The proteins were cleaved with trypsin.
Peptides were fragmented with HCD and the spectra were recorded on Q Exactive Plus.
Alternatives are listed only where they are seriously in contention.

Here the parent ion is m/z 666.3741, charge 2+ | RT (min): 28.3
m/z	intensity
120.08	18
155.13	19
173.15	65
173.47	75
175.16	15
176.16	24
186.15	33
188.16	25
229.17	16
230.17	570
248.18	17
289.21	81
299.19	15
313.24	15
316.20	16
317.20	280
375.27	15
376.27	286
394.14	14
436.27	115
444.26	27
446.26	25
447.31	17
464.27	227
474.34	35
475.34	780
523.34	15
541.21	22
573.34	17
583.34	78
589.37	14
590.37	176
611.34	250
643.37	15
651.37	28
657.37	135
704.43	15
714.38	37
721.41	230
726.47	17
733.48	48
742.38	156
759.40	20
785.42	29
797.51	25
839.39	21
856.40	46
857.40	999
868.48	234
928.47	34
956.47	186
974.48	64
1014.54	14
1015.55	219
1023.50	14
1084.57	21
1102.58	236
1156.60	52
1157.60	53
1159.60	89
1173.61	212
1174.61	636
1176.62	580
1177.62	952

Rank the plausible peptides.
1. (tmt)-SFFMDVK(tmt) | near certain, 99%

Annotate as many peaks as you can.
mz,ion
857.40,b5
475.34,y2
230.17,intact tag
376.27,y1
317.20,b1
611.34,b3
868.48,y5
721.41,y4
464.27,b2
1015.55,y6
956.47,b6
590.37,y3
742.38,b4
657.37,p-H2O++
436.27,a2
289.21,a1
583.34,a3
714.38,a4
928.47,a6
446.26,b2-H2O
541.21,internal FFMD
839.39,b5-H2O
120.08,imm. F
573.34,y3-NH3
394.14,internal FMD

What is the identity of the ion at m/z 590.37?
The peak at m/z 590.37 is assigned to y3, which represents the last 3 residues (DVK), charge 1+.